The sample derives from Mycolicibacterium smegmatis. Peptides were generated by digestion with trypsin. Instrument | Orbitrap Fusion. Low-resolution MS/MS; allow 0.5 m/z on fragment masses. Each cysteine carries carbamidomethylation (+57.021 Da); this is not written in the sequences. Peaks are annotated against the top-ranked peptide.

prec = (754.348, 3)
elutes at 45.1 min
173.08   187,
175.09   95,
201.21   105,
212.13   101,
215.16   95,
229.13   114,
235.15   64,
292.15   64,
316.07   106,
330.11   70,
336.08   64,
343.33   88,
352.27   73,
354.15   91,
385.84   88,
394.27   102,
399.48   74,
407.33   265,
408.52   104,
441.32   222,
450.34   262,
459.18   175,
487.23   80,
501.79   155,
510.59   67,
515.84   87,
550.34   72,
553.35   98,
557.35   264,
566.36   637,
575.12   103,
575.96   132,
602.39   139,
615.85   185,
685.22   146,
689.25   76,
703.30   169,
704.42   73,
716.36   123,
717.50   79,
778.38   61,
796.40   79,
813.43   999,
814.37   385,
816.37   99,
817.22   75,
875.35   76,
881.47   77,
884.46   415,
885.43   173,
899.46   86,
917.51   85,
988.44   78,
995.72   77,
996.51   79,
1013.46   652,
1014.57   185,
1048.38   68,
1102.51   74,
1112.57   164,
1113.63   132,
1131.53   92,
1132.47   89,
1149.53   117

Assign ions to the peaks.
175.09 y1 +R | 602.39 y4 +YYT | 716.36 y5 +N | 813.43 y6 +P | 407.33 y6++ | 884.46 y7 +A | 1013.46 y8 +E | 1112.57 y9 +V | 354.15 b3 +ESH | 703.30 b6 +PHD | 352.27 b6++ | 816.37 b7 +I | 917.51 b8 +T | 459.18 b8++ | 1048.38 b9 +M | 1149.53 b10 +T | 689.25 b12++ +VE | 796.40 y6-NH3 | 996.51 y8-NH3 | 336.08 b3-H2O | 685.22 b6-H2O | 899.46 b8-H2O | 1131.53 b10-H2O | 566.36 b10-H2O++ | 615.85 b11-H2O++ | 515.84 b9-H2O++ or b14+++ | 704.42 b6 M+1 | 814.37 y6 M+1 | 885.43 y7 M+1 | 1014.57 y8 M+1 | 1113.63 y9 M+1

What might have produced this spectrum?
1) ESHPHDITMTVEAPNYYTR (99%)

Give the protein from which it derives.
Inosine-5'-monophosphate dehydrogenase (guaB, I7G4D6), residues 546 to 564.

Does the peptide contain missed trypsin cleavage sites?
No site was missed.

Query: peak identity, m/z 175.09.
m/z 175.09 is assigned as y1, that is, the last residue (R), charge 1+.

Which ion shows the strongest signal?
The ion at m/z 813.43 is y6, corresponding to the last 6 residues (PNYYTR), charge 1+.